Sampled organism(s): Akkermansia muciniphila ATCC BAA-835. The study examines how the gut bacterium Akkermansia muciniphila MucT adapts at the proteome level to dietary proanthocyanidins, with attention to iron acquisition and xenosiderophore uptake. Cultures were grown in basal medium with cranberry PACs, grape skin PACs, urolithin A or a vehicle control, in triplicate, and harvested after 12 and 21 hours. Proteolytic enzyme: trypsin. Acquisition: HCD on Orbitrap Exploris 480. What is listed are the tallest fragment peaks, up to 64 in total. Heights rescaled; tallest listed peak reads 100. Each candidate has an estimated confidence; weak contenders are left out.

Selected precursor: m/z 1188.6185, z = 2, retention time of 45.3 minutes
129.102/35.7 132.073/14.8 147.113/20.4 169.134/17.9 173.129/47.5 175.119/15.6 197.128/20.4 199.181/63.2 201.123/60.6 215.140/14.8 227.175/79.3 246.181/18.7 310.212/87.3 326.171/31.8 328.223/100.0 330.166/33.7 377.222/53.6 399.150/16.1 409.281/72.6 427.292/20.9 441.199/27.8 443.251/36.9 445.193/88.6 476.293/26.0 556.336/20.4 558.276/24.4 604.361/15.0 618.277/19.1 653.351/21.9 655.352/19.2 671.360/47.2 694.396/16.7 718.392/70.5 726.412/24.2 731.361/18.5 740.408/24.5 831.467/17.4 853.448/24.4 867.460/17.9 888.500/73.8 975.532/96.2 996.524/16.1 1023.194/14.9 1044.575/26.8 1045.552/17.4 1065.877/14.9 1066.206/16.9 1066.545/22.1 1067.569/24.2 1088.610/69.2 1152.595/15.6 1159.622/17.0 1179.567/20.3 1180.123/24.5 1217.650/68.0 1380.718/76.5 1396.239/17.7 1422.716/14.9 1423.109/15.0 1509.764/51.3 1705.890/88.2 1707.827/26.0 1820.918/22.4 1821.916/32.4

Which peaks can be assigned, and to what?
b_3 at 328.223, y_9 at 975.532, int. TVED at 445.193, y_15 at 1705.890, b_3-H2O at 310.212, b_2 at 227.175, y_12 at 1380.718, y_8 at 888.500, b_4-H2O at 409.281, y_6 at 718.392, y_10 at 1088.610, y_11 at 1217.650, a_2 at 199.181, int. TV at 201.123, y_3 at 377.222, y_13 at 1509.764, int. TV-CO at 173.129, b_6 at 671.360, int. ITVE at 443.251, y_1-H2O at 129.102, int. TVE at 330.166, y_16 13C at 1821.916, int. PVE at 326.171, int. VEDP at 441.199, y_4 at 476.293, p-NH3(2+) at 1180.123, y_15(2+) at 853.448, y_16 at 1820.918, y_19-H2O(2+) at 1066.545, b_6-H2O at 653.351, b_4 at 427.292, int. PV at 197.128, y_1 at 147.113, b_5 at 556.336, int. PVEYE at 618.277, y_2 at 246.181, int. PVEYEL at 731.361, int. PV-CO at 169.134, y_7 at 831.467, b_9 at 996.524, int. IT at 215.140

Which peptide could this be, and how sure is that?
* IITVEDPVEYELSGINQVMVK (99%)

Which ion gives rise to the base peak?
At m/z 328.223 the ion is b_3, which denotes the first 3 residues (IIT), charge 1+.

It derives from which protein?
Type II secretion system protein E (Amuc_1586, B2ULL9), residues 326 to 346.

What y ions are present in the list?
y1, y2, y3, y4, y6, y7, y8, y9, y10, y11, y12, y13, y15 and y16.

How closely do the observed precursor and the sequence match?
The deviation from the calculated m/z of 1188.6220 is -2.9 ppm.